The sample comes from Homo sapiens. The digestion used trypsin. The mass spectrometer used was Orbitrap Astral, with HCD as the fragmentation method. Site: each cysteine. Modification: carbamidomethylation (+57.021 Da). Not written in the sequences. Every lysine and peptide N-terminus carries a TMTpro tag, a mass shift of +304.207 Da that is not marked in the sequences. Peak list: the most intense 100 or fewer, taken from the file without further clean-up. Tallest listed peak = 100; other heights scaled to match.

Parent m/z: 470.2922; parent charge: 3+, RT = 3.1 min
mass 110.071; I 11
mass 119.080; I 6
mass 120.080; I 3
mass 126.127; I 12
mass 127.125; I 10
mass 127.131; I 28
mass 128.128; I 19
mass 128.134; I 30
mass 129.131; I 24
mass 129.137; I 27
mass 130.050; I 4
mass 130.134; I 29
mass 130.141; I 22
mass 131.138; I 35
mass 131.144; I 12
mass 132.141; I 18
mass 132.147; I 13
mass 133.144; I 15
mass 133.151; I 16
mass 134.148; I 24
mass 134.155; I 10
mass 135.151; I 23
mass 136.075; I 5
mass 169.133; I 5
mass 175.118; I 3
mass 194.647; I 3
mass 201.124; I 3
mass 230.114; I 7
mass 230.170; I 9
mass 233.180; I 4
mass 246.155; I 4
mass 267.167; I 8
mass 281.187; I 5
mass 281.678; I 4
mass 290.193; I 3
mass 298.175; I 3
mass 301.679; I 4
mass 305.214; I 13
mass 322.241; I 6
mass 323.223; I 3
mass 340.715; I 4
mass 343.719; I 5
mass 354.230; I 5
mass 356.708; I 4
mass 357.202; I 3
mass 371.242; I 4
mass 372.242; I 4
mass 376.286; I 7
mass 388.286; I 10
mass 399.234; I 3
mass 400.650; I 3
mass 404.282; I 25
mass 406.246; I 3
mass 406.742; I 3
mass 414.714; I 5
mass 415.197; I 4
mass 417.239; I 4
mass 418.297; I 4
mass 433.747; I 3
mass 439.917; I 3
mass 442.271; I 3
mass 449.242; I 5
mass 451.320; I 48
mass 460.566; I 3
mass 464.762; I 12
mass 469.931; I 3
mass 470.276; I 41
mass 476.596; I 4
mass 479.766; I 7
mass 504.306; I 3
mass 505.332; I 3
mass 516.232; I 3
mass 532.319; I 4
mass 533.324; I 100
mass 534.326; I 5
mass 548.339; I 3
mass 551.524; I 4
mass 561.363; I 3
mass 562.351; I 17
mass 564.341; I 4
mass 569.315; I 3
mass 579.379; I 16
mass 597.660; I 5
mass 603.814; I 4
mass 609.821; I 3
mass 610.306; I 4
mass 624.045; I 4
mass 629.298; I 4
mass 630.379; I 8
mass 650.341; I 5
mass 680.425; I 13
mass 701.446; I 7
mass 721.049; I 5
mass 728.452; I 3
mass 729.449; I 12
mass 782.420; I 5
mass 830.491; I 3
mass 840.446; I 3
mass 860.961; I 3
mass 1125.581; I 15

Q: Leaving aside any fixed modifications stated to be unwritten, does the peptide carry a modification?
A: The answer is no.

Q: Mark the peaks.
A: 451.320 -> y1 +K, 579.379 -> y2 +Q, 290.193 -> y2²⁺, 680.425 -> y3 +T, 340.715 -> y3²⁺, 404.282 -> b1 +V, 533.324 -> b2 +E, 630.379 -> b3 +P, 729.449 -> b4 +V, 830.491 -> b5 +T, 561.363 -> y2-H2O, 562.351 -> y2-NH3, 281.678 -> y2-NH3²⁺, 376.286 -> a1, 505.332 -> a2, 701.446 -> a4, 201.124 -> int(VT), 230.114 -> int(TQ), 298.175 -> int(PVT), 305.214 -> cleaved tag, 126.127 -> reporter ion, 127.125 -> reporter ion, 127.131 -> reporter ion, 128.128 -> reporter ion, 128.134 -> reporter ion, 129.131 -> reporter ion, 129.137 -> reporter ion, 130.134 -> reporter ion, 130.141 -> reporter ion, 131.138 -> reporter ion, 131.144 -> reporter ion, 132.141 -> reporter ion, 132.147 -> reporter ion, 133.144 -> reporter ion, 133.151 -> reporter ion, 134.148 -> reporter ion, 134.155 -> reporter ion, 135.151 -> reporter ion, 534.326 -> b2+i

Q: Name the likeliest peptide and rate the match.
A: VEPVTQK (firm)